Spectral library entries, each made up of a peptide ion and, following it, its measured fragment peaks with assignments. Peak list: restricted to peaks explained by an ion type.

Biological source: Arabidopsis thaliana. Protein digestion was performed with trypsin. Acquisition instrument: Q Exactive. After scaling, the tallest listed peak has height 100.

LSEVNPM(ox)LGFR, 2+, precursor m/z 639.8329
m/z=312.161, rel=37, ann=b3-H2O
m/z=368.695, rel=23, ann=y6²⁺
m/z=492.293, rel=8, ann=y4
m/z=672.385, rel=66, ann=y6-CH4SO
m/z=736.386, rel=100, ann=y6
m/z=850.424, rel=75, ann=y7
m/z=949.496, rel=36, ann=y8
m/z=1078.542, rel=11, ann=y9
m/z=1165.561, rel=18, ann=y10
Posterior probability: 0.99

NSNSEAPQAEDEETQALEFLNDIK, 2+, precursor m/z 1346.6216
m/z=489.270, rel=2, ann=y4
m/z=514.191, rel=2, ann=b5-H2O
m/z=586.211, rel=2, ann=b6-NH3
m/z=749.422, rel=5, ann=y6
m/z=878.464, rel=4, ann=y7
m/z=882.354, rel=2, ann=b9-NH3
m/z=991.555, rel=4, ann=y8
m/z=1028.432, rel=3, ann=b10
m/z=1045.506, rel=15, ann=y18²⁺
m/z=1062.588, rel=6, ann=y9
m/z=1081.029, rel=1, ann=y19²⁺
m/z=1190.650, rel=3, ann=y10
m/z=1291.696, rel=6, ann=y11
m/z=1420.735, rel=4, ann=y12
m/z=1549.779, rel=5, ann=y13
m/z=1664.813, rel=11, ann=y14
m/z=1793.868, rel=15, ann=y15
m/z=1864.883, rel=16, ann=y16
m/z=2071.975, rel=10, ann=y18-H2O
m/z=2089.998, rel=100, ann=y18
m/z=2161.049, rel=12, ann=y19
Posterior probability: 0.99

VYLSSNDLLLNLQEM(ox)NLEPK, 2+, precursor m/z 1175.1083
m/z=355.193, rel=12, ann=y3-H2O
m/z=430.195, rel=3, ann=int(SNDL)
m/z=600.347, rel=7, ann=y5
m/z=683.374, rel=4, ann=y6-CH4SO
m/z=729.358, rel=5, ann=y6-H2O
m/z=747.382, rel=11, ann=y6
m/z=762.336, rel=5, ann=b7-NH3
m/z=779.366, rel=13, ann=b7
m/z=812.416, rel=8, ann=y7-CH4SO
m/z=874.429, rel=10, ann=b8-H2O
m/z=876.415, rel=17, ann=y7
m/z=892.448, rel=12, ann=b8
m/z=940.477, rel=11, ann=y8-CH4SO
m/z=987.489, rel=15, ann=y17²⁺
m/z=1004.491, rel=35, ann=y8
m/z=1053.560, rel=7, ann=y9-CH4SO
m/z=1117.563, rel=30, ann=y9
m/z=1167.611, rel=44, ann=y10-CH4SO
m/z=1214.599, rel=15, ann=y10-NH3
m/z=1231.605, rel=87, ann=y10
m/z=1280.694, rel=39, ann=y11-CH4SO
m/z=1344.690, rel=100, ann=y11
m/z=1393.769, rel=21, ann=y12-CH4SO
m/z=1457.774, rel=54, ann=y12
m/z=1570.855, rel=23, ann=y13
m/z=1685.891, rel=23, ann=y14
m/z=1799.938, rel=20, ann=y15
m/z=1886.963, rel=25, ann=y16
m/z=1973.986, rel=32, ann=y17
Posterior probability: 0.99

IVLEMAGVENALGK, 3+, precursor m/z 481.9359
m/z=388.255, rel=19, ann=y4
m/z=455.289, rel=32, ann=b4
m/z=502.296, rel=37, ann=y5
m/z=586.325, rel=14, ann=b5
m/z=613.332, rel=29, ann=y6-H2O
m/z=631.343, rel=100, ann=y6
m/z=714.389, rel=11, ann=b7
m/z=730.420, rel=14, ann=y7
m/z=787.435, rel=57, ann=y8
m/z=858.471, rel=26, ann=y9
m/z=989.509, rel=15, ann=y10
Posterior probability: 0.99